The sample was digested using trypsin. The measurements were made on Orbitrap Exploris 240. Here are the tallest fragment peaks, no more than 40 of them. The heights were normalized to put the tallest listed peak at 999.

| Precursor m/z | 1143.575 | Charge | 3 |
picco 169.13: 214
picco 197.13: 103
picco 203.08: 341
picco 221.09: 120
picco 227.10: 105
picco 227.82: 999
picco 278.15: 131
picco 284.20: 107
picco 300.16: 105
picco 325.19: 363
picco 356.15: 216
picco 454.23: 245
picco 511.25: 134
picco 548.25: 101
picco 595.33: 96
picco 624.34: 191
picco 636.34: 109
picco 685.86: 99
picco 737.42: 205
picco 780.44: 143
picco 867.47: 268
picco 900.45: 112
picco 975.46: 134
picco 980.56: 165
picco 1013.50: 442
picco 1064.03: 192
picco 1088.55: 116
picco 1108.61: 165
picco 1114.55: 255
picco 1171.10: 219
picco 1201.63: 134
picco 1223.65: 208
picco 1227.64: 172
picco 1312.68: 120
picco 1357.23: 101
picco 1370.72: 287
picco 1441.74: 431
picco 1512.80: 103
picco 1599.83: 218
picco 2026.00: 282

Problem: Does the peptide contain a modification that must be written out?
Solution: No.

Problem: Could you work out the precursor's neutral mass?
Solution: 3427.703 Da; that is (m/z − 1.00728) times 3.

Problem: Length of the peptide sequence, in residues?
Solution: The peptide has 32 residues.

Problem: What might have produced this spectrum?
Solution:
- YGMPVQEGILITTPEEASAAFDQISGKFAVMK 99%

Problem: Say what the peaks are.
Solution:
278.15 y2
595.33 y5
780.44 y7
867.47 y8
980.56 y9
1108.61 y10
1223.65 y11
1370.72 y12
685.86 y12++
1441.74 y13
1512.80 y14
1599.83 y15
900.45 y17++
2026.00 y19
1013.50 y19++
1064.03 y20++
1114.55 y21++
1171.10 y22++
1227.64 y23++
1312.68 y25++
221.09 b2
548.25 b5
975.46 b9
1088.55 b10
1201.63 b11
203.08 b2-H2O
169.13 int(PV-CO)
197.13 int(PV)
227.10 int(PE)
284.20 int(GIL)
300.16 int(EGI)
325.19 int(PVQ)
356.15 int(PEE)
454.23 int(PVQE)
511.25 int(PVQEG)
624.34 int(PVQEGI)

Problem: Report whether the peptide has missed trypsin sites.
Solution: 1, after K27.

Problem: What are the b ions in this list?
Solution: b2, b5, b9, b10 and b11.

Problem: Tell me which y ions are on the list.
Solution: y2, y5, y7, y8, y9, y10, y11, y12, y13, y14, y15, y17, y19, y20, y21, y22, y23 and y25.